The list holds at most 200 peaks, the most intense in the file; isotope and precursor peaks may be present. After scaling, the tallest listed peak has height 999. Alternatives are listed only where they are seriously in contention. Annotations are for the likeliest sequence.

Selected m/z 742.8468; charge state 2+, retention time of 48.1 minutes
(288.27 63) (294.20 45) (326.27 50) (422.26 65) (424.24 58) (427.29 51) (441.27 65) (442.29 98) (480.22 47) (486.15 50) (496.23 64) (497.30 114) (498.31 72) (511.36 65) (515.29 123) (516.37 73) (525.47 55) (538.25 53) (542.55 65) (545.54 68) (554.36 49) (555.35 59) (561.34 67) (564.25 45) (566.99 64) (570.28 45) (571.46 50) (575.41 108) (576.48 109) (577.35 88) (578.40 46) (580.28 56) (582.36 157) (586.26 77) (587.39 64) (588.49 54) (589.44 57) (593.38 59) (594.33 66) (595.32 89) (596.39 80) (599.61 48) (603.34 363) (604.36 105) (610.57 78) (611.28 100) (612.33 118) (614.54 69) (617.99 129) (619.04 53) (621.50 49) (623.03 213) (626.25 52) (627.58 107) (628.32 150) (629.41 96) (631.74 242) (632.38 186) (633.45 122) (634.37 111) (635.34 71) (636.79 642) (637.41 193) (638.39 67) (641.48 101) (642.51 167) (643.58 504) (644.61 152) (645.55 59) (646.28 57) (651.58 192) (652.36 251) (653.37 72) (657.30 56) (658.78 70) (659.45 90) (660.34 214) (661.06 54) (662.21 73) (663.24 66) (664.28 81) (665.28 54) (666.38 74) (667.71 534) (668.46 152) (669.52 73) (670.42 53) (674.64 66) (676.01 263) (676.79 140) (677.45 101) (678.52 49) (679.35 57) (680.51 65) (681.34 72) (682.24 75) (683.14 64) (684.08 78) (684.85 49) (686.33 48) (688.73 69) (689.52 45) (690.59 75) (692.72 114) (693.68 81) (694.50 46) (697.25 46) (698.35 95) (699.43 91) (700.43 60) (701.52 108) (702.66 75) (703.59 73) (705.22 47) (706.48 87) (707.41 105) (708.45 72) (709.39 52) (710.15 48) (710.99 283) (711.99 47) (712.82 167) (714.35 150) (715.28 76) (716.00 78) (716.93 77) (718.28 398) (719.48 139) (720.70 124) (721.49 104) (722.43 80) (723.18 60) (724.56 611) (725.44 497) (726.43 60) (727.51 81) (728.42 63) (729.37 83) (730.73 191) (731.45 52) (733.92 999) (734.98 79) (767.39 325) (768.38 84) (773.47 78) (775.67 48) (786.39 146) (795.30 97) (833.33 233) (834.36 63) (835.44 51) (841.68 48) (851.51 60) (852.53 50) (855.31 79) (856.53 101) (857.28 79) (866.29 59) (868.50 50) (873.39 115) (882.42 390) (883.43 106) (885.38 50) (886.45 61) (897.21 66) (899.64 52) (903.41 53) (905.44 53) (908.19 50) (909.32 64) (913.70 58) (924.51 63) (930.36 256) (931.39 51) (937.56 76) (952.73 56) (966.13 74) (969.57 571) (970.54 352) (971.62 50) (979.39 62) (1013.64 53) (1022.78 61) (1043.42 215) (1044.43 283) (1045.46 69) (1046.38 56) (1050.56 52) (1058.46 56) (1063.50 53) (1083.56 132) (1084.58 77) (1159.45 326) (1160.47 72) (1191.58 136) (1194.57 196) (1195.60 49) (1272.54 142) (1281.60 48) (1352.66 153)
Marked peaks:
294.20 y3
422.26 y4
582.36 y5
729.37 y6
786.39 y7
873.39 y8
930.36 y9
1044.43 y10
1159.45 y11
1272.54 y12
636.79 y12 2+
326.27 b3
441.27 b4
555.35 b5
612.33 b6
903.41 b9
1063.50 b10
1191.58 b11
538.25 b5-NH3
594.33 b6-H2O
595.32 b6-NH3
681.34 b7-H2O
885.38 b9-H2O
886.45 b9-NH3
733.92 p-H2O 2+
931.39 y9 isotope
1160.47 y11 isotope
Candidate: LVIDNGSGM[+15.9949]C[+57.0215]KAGF
Posterior probability: 99%
Alternative assignments: -
Theoretical neutral mass: 1483.6799 Da
Mass error: -0.6 ppm
Residues the ladder does not order: L1-V2, A12-F14

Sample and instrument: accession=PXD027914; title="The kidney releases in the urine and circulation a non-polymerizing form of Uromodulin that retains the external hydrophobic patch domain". Organism of origin: Homo sapiens. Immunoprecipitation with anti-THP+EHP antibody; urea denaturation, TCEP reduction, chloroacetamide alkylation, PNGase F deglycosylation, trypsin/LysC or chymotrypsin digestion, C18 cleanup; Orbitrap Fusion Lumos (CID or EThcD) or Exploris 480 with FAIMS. The sample: method: Orbitrap Fusion Lumos, chymotrypsin digest, CID. The peptides result from digestion with chymotrypsin. Fragmentation | CID. Fragment masses are of low resolution, good to about 0.5 m/z.